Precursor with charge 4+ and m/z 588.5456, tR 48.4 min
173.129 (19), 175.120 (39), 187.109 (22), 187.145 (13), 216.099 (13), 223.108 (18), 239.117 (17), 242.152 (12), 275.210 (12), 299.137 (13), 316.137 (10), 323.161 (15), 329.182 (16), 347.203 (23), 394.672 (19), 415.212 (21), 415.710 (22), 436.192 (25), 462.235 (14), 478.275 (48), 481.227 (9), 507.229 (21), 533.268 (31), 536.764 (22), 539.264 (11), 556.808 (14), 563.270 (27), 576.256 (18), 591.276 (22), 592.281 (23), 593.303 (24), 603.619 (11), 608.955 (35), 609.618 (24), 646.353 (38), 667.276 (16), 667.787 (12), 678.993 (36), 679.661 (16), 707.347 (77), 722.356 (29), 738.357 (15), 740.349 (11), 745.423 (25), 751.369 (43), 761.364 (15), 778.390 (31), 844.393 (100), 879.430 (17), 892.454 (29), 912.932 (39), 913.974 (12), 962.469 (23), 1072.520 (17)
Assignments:
mz,ion
175.120,y1
347.203,y3
462.235,y4
591.276,y5
962.469,y8
738.357,y12++
844.393,y14++
563.270,y14+++
912.932,y15++
608.955,y15+++
722.356,y18+++
751.369,y19+++
187.109,b2
223.108,y4-NH3++
415.212,y7-H2O++
415.710,y7-NH3++
329.182,int SLQ
First choice: VSLQVHPDRVEEDQKEDATR - 99%
Formula: C97H159N31O37
Monoisotopic mass: 2350.1513 Da
Backbone bonds with an ion: 10 of 19
Source protein: DnaJ homolog subfamily C member 9 (Dnajc9, Q91WN1)
Measured neutral mass: 2350.153 Da
Stretches of unproven order: L3-V5, P7-D8, R9-E12, D13-K15, A18-T19

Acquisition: The material is from Mus musculus. Protease: trypsin. Acquired on Orbitrap Exploris 480 with HCD.